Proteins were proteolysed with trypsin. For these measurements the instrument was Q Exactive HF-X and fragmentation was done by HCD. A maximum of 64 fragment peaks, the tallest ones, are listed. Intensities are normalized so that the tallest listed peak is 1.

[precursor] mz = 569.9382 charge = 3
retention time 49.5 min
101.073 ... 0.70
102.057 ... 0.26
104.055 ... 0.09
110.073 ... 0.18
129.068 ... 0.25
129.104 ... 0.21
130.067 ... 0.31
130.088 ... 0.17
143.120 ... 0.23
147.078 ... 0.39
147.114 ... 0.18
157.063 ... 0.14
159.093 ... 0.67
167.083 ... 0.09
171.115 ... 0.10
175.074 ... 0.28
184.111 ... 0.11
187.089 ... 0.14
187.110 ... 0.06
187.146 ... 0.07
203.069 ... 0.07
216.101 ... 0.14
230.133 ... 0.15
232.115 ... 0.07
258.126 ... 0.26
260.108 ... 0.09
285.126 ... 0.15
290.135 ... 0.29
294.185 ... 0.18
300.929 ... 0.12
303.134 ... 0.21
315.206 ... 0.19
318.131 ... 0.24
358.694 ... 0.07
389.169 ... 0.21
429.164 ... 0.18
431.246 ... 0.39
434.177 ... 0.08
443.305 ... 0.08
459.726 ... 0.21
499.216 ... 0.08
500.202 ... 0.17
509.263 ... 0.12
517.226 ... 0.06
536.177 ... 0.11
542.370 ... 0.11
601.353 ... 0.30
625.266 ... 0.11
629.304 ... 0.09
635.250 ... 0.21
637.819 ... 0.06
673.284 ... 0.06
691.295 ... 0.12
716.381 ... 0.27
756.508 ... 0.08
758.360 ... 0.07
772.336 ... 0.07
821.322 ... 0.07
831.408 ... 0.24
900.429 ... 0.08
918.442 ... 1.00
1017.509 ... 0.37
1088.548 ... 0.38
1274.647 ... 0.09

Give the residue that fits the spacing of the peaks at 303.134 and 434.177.
That is a gap of 131.043, so it matches methionine (M) (residue mass 131.040).

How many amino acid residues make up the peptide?
A total of 15 residues.

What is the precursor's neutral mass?
Take the m/z, subtract 1.00728, multiply what remains by 3, and you get 1706.793 Da.

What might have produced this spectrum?
SSQMWAVSDDGIHFK
Posterior probability: 99%
Close rivals: none

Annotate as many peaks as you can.
147.114 -> y1, 294.185 -> y2, 431.246 -> y3, 601.353 -> y5, 716.381 -> y6, 358.694 -> y6²⁺, 831.408 -> y7, 918.442 -> y8, 459.726 -> y8²⁺, 1017.509 -> y9, 509.263 -> y9²⁺, 1088.548 -> y10, 637.819 -> y11²⁺, 175.074 -> b2, 303.134 -> b3, 434.177 -> b4, 691.295 -> b6, 129.104 -> y1-H2O, 130.088 -> y1-NH3, 900.429 -> y8-H2O, 629.304 -> y11-NH3²⁺, 758.360 -> y13-H2O²⁺, 157.063 -> b2-H2O, 285.126 -> b3-H2O, 673.284 -> b6-H2O, 147.078 -> a2, 143.120 -> internal AV-CO, 171.115 -> internal AV, 187.110 -> internal VS, 203.069 -> internal SD, 216.101 -> internal SQ, 230.133 -> internal WA-CO, 232.115 -> internal QM-CO, 258.126 -> internal WA, 260.108 -> internal QM, 290.135 -> internal MW-CO, 318.131 -> internal MW, 389.169 -> internal MWA, 517.226 -> internal QMWA, 101.073 -> immonium Q, 104.055 -> immonium M, 110.073 -> immonium H, 159.093 -> immonium W

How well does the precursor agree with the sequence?
Theoretical m/z 569.9314; mass error +12.0 ppm.

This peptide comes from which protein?
Sucrose-6-phosphate hydrolase (KII88_00985, A0AB35FXG6, Leuconostoc gelidum), residues 113 to 127; the same sequence is also encoded elsewhere (other genes: 1).